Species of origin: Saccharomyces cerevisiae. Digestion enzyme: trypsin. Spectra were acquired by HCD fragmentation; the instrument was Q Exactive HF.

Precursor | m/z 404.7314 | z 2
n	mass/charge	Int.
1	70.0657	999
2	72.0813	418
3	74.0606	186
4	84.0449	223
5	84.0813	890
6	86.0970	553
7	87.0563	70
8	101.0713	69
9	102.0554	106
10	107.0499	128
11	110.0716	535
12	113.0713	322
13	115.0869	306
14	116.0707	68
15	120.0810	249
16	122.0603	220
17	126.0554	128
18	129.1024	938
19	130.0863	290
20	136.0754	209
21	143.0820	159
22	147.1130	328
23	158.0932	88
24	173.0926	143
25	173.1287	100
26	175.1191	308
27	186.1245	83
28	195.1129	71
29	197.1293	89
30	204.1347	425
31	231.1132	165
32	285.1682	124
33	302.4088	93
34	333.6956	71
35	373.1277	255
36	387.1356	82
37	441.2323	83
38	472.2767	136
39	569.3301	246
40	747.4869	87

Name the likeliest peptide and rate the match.
- AAPPPVEK - probable, 95%

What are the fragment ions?
70.0657 (immonium P), 72.0813 (immonium V), 84.0449 (immonium E-H2O), 84.0813 (immonium K-NH3), 102.0554 (immonium E), 115.0869 (a2), 129.1024 (y1-H2O), 130.0863 (y1-NH3), 143.0820 (b2), 147.1130 (y1), 285.1682 (y5^2), 333.6956 (y6^2), 472.2767 (y4), 569.3301 (y5)

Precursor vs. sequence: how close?
Calc. m/z 404.7318, error -1.0 ppm.

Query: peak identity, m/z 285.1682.
The ion y5^2 accounts for m/z 285.1682: the last 5 residues (PPVEK), charge 2+.

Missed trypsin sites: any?
None.